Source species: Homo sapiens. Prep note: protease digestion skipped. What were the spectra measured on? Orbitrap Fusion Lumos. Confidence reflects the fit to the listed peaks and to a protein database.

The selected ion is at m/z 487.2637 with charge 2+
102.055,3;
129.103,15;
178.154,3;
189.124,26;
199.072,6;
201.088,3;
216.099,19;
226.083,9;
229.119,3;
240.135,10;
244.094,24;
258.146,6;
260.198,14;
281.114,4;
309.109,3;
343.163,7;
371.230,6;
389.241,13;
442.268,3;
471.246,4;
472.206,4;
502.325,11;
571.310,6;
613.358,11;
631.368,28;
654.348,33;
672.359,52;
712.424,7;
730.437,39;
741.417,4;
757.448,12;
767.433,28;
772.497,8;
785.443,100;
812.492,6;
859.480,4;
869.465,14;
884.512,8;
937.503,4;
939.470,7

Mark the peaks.
102.055 imm. E, 216.099 a(2), 226.083 b(2)-H2O, 244.094 b(2), 260.198 y(2), 343.163 b(3), 371.230 y(3)-H2O, 389.241 y(3), 471.246 internal-EVEI, 472.206 b(4), 502.325 y(4), 613.358 y(5)-H2O, 631.368 y(5), 712.424 y(6)-H2O, 730.437 y(6), 859.480 y(7)

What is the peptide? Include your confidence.
NEVEIEKL
P(correct): 99%

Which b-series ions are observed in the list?
b2, b3 and b4.

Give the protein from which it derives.
Structural maintenance of chromosomes protein 1A (SMC1A, Q14683), residues 231 to 238.

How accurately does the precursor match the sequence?
The mass error is +0.1 ppm, as the calculated m/z is 487.2637.